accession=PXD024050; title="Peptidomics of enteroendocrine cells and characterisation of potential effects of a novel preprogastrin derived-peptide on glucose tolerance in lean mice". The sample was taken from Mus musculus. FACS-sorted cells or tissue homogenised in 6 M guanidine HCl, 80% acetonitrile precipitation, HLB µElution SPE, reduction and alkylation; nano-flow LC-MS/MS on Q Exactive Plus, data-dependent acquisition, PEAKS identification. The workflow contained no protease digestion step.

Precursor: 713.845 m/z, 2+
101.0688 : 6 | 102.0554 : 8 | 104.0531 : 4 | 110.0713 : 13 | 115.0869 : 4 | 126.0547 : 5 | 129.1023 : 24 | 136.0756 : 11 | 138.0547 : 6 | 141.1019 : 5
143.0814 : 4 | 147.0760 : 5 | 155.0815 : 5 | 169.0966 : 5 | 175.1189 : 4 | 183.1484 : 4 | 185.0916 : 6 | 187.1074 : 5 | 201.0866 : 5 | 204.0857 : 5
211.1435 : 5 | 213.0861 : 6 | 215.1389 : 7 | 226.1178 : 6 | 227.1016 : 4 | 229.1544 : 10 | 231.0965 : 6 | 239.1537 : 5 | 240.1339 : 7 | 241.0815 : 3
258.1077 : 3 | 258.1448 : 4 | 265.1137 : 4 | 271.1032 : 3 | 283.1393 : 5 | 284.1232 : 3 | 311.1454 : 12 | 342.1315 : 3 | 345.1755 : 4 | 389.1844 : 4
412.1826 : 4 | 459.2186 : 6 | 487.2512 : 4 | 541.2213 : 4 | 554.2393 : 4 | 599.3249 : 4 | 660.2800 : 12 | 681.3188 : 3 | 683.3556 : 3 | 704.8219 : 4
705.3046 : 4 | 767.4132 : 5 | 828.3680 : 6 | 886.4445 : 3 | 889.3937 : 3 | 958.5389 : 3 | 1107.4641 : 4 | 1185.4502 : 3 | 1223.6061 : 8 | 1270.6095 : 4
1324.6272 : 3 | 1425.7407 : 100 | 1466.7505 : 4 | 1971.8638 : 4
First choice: KEPIMPAPGQEET
Confidence: 90%
Not ruled out: none found
Theoretical neutral mass: 1425.6810 Da
Bond coverage: 3 of 12
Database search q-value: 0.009
Measured neutral mass: 1425.675 Da
Ions assigned:
ion	m/z
y1-H2O+	102.0554
M immonium	104.0531
y2-H2O+	231.0965
b2-H2O+	240.1339
b2+	258.1448
b5+	599.3249
y6+	660.2800
b7+	767.4132
y8+	828.3680